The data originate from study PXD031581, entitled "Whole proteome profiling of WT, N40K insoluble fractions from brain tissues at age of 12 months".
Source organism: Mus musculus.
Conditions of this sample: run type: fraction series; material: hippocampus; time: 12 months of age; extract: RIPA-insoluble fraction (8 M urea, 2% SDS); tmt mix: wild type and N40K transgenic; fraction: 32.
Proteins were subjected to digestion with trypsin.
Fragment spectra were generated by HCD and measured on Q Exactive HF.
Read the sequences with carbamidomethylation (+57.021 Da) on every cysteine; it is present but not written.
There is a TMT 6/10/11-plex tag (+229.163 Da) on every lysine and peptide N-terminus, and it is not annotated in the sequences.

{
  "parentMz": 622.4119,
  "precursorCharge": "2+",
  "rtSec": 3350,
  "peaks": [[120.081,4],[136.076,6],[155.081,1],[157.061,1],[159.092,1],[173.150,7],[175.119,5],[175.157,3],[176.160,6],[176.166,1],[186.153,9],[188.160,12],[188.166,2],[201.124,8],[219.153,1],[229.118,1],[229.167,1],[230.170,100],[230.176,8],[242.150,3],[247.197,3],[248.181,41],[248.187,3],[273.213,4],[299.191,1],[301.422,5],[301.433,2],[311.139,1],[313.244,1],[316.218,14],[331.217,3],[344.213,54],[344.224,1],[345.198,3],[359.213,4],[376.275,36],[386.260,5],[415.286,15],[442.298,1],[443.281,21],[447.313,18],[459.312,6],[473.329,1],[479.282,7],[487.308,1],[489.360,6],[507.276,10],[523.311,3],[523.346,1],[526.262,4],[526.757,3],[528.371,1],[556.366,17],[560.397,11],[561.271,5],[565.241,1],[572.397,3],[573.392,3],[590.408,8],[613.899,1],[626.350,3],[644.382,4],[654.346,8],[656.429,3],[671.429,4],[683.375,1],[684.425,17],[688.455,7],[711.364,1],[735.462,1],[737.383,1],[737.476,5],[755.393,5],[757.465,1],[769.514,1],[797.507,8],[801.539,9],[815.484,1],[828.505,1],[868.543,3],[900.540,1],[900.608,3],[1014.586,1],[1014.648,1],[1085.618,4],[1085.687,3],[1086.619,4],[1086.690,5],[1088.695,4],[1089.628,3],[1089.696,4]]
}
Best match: NVLQLAK, 50% or NVLQIAK, 50%
Measured neutral mass: 1242.809 Da
Assignments, taking the likeliest candidate:
230.17	tag ion
316.22	a_1
344.21	b_1
376.28	y_1
415.29	a_2
442.30	y_6-NH3 2+
443.28	b_2
447.31	y_2
528.37	a_3
556.37	b_3
560.40	y_3
613.90	precursor-NH3 2+
656.43	a_4
671.43	y_4-NH3
684.43	b_4
688.46	y_4
769.51	a_5
797.51	b_5
801.54	y_5
868.54	b_6
900.61	y_6